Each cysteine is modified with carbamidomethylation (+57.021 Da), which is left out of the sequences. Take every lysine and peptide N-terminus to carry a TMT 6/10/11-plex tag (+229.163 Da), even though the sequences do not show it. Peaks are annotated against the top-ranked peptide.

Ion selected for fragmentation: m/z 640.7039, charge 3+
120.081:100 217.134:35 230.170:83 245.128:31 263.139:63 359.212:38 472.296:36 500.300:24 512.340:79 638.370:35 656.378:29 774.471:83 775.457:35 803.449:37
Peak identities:
mz,ion
263.139,y2 +PF
774.471,y5 +PGK
359.212,b1 +E
472.296,b2 +L
656.378,b4 +PS
803.449,b5 +F
245.128,y2-H2O
638.370,b4-H2O
775.457,a5
512.340,internal-PGK
120.081,imm. F
230.170,tag ion
Best hit: ELPSFPFVPGKPF
Confidence: firm, 99%
Could also be: none
Mass error: -3.3 ppm
Matched intensity: 92%
Backbone bonds with an ion: 6 of 12
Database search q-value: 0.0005
Source protein: Galectin-3b isoform X1 (lgals3b, A0AC58HM56)
Taxon: Danio rerio
Precursor neutral mass: 1919.090 Da
Termini: one end was not made by the enzyme
Stretches of unproven order: P3-S4, P6-V8, P9-K11, P12-F13

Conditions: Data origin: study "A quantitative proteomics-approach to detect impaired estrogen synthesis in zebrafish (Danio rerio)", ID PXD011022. The sample analysed here came from Danio rerio. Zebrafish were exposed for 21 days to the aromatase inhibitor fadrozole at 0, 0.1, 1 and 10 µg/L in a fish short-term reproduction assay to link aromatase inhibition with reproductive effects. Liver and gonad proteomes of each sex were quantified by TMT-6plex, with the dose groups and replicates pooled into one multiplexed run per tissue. Tissue homogenized in urea/thiourea/CHAPS/TEAB; TCEP reduction, iodoacetamide alkylation, overnight trypsin digestion; TMT-6plex labelling and pooling; nanoLC gradient 5–95% acetonitrile, data-dependent acquisition on Q Exactive. Conditions of this sample: material: liver; time: 21 days exposure. Proteolytic enzyme: trypsin. The data come from Q Exactive.